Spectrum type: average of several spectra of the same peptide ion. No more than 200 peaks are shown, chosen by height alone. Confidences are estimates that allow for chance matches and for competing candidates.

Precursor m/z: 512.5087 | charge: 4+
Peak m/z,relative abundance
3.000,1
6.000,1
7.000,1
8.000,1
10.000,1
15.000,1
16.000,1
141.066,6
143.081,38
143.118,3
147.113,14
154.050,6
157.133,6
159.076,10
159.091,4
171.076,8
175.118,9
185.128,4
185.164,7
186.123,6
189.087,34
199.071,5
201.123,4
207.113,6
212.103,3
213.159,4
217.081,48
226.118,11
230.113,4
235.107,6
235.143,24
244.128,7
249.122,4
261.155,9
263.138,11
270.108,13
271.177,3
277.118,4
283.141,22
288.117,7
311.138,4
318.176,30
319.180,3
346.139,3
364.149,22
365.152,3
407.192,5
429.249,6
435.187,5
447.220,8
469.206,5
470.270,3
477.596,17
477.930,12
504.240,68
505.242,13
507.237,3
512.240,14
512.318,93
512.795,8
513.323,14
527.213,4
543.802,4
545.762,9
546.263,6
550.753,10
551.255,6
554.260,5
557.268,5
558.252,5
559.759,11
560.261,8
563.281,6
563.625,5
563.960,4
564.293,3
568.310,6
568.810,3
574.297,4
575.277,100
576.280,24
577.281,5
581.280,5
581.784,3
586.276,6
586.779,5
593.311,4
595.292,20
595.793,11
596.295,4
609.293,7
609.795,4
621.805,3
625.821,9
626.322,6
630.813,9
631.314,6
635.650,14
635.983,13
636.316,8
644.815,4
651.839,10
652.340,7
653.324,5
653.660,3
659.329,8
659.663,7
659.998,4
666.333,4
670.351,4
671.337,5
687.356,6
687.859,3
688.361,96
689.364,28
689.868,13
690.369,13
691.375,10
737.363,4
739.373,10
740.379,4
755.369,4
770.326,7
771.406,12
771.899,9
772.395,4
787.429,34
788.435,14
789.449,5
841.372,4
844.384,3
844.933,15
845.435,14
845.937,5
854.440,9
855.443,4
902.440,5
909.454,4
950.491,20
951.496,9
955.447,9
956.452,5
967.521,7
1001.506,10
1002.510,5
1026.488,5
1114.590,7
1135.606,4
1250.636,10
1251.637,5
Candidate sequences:
#1 AASEFYKDGKYVLAGEGNK (prob. 0.99)
Modified residues: none | Molecular formula: C92H139N23O30 | Calculated monoisotopic mass: 2046.0058 Da | Matched intensity: 66% | Bonds covered: 16 of 18
Labelled peaks: 147.113 y(1) | 261.155 y(2) | 318.176 y(3) | 447.220 y(4) | 504.240 y(5) | 575.277 y(6) | 688.361 y(7) | 787.429 y(8) | 950.491 y(9) | 1135.606 y(11) | 568.310 y(11) 2+ | 1250.636 y(12) | 625.821 y(12) 2+ | 771.406 y(14) 2+ | 844.933 y(15) 2+ | 563.625 y(15) 3+ | 909.454 y(16) 2+ | 635.650 y(17) 3+ | 659.329 y(18) 3+ | 143.081 b(2) | 230.113 b(3) | 244.128 y(2)-NH3 | 557.268 y(6)-H2O | 558.252 y(6)-NH3 | 670.351 y(7)-H2O | 671.337 y(7)-NH3 | 212.103 b(3)-H2O | 141.066 AS-H2O internal | 157.133 LA-CO internal | 159.076 AS internal | 185.128 LA internal | 185.164 VL-CO internal | 186.123 GK internal | 189.087 SE-CO internal | 199.071 SE-H2O internal | 213.159 VL internal | 217.081 SE internal | 235.143 YV-CO internal | 249.122 EF-CO internal | 263.138 YV internal | 270.108 ASE-H2O internal | 277.118 EF internal | 283.141 FY-CO internal | 288.117 ASE internal | 311.138 FY internal | 346.139 SEF-H2O internal | 364.149 SEF internal | 407.192 YKD internal | 429.249 KDGK internal | 435.187 ASEF internal | 527.213 SEFY internal | 554.260 FYKD internal | 319.180 y(3) 13C | 365.152 SEF internal 13C | 505.242 y(5) 13C | 563.960 y(15) 3+ 13C | 564.293 y(15) 3+ 13C2 | 568.810 y(11) 2+ 13C | 576.280 y(6) 13C | 577.281 y(6) 13C2 | 626.322 y(12) 2+ 13C | 635.983 y(17) 3+ 13C | 636.316 y(17) 3+ 13C2 | 659.663 y(18) 3+ 13C | 659.998 y(18) 3+ 13C2 | 689.364 y(7) 13C | 690.369 y(7) 13C2 | 691.375 y(7) 13C3 | 771.899 y(14) 2+ 13C | 772.395 y(14) 2+ 13C2 | 788.435 y(8) 13C | 789.449 y(8) 13C2 | 845.435 y(15) 2+ 13C | 845.937 y(15) 2+ 13C2 | 951.496 y(9) 13C | 1251.637 y(12) 13C

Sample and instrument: Derived from Escherichia coli. Fragmentation by HCD.